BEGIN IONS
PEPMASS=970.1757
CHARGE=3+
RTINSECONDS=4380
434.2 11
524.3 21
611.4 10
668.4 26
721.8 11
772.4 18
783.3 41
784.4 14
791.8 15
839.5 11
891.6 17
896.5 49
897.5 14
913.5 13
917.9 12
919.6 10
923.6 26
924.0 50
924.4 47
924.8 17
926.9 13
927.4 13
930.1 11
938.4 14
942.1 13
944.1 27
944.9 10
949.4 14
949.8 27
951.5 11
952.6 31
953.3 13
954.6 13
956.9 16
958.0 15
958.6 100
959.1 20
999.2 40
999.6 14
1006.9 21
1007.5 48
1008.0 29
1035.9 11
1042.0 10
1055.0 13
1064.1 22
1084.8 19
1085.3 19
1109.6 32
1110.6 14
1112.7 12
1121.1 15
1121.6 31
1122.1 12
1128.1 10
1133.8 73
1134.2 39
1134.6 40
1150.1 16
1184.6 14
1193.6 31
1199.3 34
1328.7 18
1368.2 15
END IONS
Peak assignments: 524.3 = y4, 611.4 = y5 +S, 668.4 = y6 +G, 783.3 = y7 +D, 896.5 = y8 +I, 1109.6 = y10 +NV, 1328.7 = b13, 721.8 = b14²⁺ +I, 1007.5 = b20²⁺, 1121.1 = b22²⁺ +ID, 1193.6 = b24²⁺ +GS, 891.6 = b18-H2O²⁺, 784.4 = y7 isotope, 897.5 = y8 isotope, 1110.6 = y10 isotope
Candidate: NLMLVGDGKDATIITGSLNVIDGSTTFR
Probability: 90%
Monoisotopic mass: 2907.5012 Da
Mass error: +1.4 ppm
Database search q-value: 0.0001
Neutral mass: 2907.505 Da
Residues whose order the peaks leave open: N1-I13, T15-L18, N19-V20, T25-R28

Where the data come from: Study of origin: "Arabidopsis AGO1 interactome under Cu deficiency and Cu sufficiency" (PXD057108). Taxon: Arabidopsis thaliana. Sample details: strain: Col-0; material: seedlings; time: 12 days growth; extract: Strep-Tactin affinity purification of TST-AGO1 complexes. Digestion protease: trypsin. Note that the data were acquired on Orbitrap Fusion with CID fragmentation. Expect fragment mass errors of up to 0.5 m/z.